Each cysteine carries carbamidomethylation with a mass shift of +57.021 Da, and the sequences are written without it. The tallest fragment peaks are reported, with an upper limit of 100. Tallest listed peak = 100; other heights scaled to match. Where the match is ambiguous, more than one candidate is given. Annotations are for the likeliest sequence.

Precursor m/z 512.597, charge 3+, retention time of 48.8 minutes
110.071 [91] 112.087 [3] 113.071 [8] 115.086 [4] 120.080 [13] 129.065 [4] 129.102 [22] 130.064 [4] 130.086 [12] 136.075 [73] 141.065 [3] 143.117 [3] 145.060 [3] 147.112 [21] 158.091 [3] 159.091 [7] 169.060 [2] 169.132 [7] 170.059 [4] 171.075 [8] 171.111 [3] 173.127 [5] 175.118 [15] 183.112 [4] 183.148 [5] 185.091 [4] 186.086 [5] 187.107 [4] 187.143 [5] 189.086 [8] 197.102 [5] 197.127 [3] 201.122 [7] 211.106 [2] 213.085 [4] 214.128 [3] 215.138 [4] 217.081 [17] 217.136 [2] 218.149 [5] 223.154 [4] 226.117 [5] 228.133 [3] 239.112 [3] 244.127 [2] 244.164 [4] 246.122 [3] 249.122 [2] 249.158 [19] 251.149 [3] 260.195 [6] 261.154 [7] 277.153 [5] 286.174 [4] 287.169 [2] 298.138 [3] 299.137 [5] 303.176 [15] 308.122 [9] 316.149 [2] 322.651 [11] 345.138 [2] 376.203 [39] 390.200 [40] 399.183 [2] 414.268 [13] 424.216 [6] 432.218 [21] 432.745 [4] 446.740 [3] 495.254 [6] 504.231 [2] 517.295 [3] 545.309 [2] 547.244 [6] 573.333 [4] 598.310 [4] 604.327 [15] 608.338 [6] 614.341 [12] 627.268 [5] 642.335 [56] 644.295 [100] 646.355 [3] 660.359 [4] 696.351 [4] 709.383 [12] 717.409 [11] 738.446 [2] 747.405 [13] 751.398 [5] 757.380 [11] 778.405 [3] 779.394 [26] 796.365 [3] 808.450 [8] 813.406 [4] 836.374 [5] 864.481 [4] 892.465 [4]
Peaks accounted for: 175.12 y1, 303.18 y2, 432.22 y3, 547.24 y4, 644.30 y5, 322.65 y5 2+, 757.38 y6, 214.13 b2, 642.34 b6, 779.39 b7, 390.20 b7 2+, 446.74 b8 2+, 158.09 y1-NH3, 627.27 y5-NH3, 197.10 b2-NH3, 614.34 a6, 751.40 a7, 169.13 PV-CO internal, 173.13 VT-CO internal, 183.11 VT-H2O internal, 185.09 PD-CO internal, 197.13 PV internal, 201.12 VT internal, 213.09 PD internal, 223.15 HI-CO internal, 251.15 HI internal, 110.07 imm(H), 112.09 imm(R-NH3)
Matches:
1. GRPVTMHIPDEQR: 99%
Theoretical neutral mass: 1534.7674 Da
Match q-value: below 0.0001
From protein: EMAP like 2 (EML2, A0A671WED7)
Residues: 177-189
Protein's organism: Sparus aurata
Observed mass: 1534.769 Da
Residues the ladder does not order: G1-R2, P3-M6
Apparently also in the isolation window: LYTTMPVAK, charge 2, m/z 512.28; its peaks: 147.11 y1, 218.15 y2, 277.15 b2, 414.27 y4, 545.31 y5, 646.36 y6, 747.41 y7

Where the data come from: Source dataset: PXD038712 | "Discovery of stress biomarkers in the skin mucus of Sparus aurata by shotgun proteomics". Sample origin: Sparus aurata. Sample conditions: material: skin mucus; treatment: hypoxia. The digesting enzyme was trypsin. Instrument: Q Exactive.